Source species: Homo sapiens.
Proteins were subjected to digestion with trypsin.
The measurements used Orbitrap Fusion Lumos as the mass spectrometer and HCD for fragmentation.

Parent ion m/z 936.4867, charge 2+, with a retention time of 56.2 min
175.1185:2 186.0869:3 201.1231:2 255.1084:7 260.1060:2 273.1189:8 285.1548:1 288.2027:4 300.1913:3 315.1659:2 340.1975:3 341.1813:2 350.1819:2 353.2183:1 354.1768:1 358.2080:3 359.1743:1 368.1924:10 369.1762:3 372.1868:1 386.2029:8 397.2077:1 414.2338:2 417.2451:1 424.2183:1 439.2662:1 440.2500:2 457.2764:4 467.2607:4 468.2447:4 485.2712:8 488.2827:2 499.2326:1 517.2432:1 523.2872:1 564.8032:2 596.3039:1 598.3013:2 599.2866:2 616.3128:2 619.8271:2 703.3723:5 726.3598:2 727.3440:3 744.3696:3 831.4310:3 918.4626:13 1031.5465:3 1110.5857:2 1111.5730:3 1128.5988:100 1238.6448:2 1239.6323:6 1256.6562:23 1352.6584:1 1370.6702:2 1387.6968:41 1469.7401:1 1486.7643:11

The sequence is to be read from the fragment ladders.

Precursor at m/z 936.4867 and 2+, hence neutral mass 1870.959 Da.

y fragments, read from the C-terminus, starting with one water and one proton (19.018):
y1 175.1185: +156.1007 = R
y2 288.2027: +113.0842 = L/I
y3 417.2451: +129.0424 = E
y4 488.2827: +71.0376 = A
y6 703.3723: +215.0896 = a gap (could be N + T, or Q + S, in either order)
y7 831.4310: +128.0587 = Q
y8 918.4626: +87.0316 = S
y9 1031.5465: +113.0839 = L/I
y10 1128.5988: +97.0523 = P
y11 1256.6562: +128.0574 = Q
y12 1387.6968: +131.0406 = M
y13 1486.7643: +99.0675 = V
Gap between the last y ion and the whole peptide (MH+): 385.20 = unidentified residues

With a proton (1.007) as the starting point, the b ladder from the N-terminus reads:
b2 186.0869: +185.0796 = a gap (could be A + N, or G + Q, in either order)
b3 273.1189: +87.0320 = S
b4 386.2029: +113.0840 = L/I
b5 485.2712: +99.0683 = V
b6 616.3128: +131.0416 = M
b7 744.3696: +128.0568 = Q

Result: [185.0796]SLVMQPLSQ[215.0896]AELR, incomplete where a mass is shown. Any L could be I.

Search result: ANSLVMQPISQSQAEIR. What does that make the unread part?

185.0796: AN, 185.080 by calculation
215.0896: SQ, 215.091 by calculation
Total: 1870.957 Da calculated, 1870.959 Da from the precursor.

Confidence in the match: confident, 99%
Peak annotations: [(1128.5988, "y10"), (1387.6968, "y12"), (1256.6562, "y11"), (918.4626, "y8"), (1486.7643, "y13"), (368.1924, "b4-H2O"), (273.1189, "b3"), (386.2029, "b4"), (485.2712, "b5"), (255.1084, "b3-H2O"), (1239.6323, "y11-NH3"), (703.3723, "y6"), (457.2764, "a5"), (288.2027, "y2"), (468.2447, "b5-NH3"), (467.2607, "b5-H2O"), (1031.5465, "y9"), (831.4310, "y7"), (369.1762, "b4-NH3"), (300.1913, "internal SLV"), (744.3696, "b7"), (358.2080, "a4"), (727.3440, "b7-NH3"), (1111.5730, "y10-NH3"), (186.0869, "b2"), (175.1185, "y1"), (1370.6702, "y12-NH3"), (260.1060, "internal MQ"), (564.8032, "y10^2"), (616.3128, "b6"), (414.2338, "internal NSLV"), (599.2866, "b6-NH3"), (619.8271, "y11-H2O^2"), (315.1659, "internal NSL"), (201.1231, "internal SL"), (1110.5857, "y10-H2O"), (1238.6448, "y11-H2O"), (488.2827, "y4"), (598.3013, "b6-H2O"), (726.3598, "b7-H2O"), (417.2451, "y3"), (359.1743, "internal VMQ"), (1469.7401, "y13-NH3")]